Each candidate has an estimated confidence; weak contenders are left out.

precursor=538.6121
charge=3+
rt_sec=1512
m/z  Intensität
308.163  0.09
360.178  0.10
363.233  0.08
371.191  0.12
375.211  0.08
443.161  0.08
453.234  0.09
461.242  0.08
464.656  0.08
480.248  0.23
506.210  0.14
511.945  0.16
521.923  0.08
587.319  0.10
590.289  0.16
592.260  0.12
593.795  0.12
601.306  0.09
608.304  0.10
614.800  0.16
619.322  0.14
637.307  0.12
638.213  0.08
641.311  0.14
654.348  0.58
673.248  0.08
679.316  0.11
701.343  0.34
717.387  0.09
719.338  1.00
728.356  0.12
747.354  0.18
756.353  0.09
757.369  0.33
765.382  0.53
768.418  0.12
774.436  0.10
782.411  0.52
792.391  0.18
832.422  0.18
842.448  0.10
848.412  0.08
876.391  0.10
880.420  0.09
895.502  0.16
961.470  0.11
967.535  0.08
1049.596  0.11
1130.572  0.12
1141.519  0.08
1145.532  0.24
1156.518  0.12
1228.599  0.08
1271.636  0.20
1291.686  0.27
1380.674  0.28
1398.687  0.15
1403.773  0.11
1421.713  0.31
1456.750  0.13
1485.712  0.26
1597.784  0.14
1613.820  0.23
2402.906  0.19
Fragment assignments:
719.338  b6+
654.348  y5+
765.382  y6-NH3+
782.411  y6+
1485.712  y12+
1613.820  p+
832.422  b7+
895.502  y7+
590.289  b5+
371.191  int QEI
360.178  b6++
375.211  b3+
ID: KVM(ox)SQEIQEQLHK, 0.99
Explained intensity: 36%; Bond coverage: 6 of 12; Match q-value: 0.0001; Species: Homo sapiens; Neutral mass: 1612.814 Da; Order taken from the database: V2-M3, S4-Q5, E9-K13

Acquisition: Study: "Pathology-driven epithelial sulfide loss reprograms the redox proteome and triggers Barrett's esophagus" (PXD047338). The sample comes from Homo sapiens. Conditions of this sample: material: esophageal biopsy. Proteins were proteolysed with trypsin. Acquired on timsTOF Pro 2.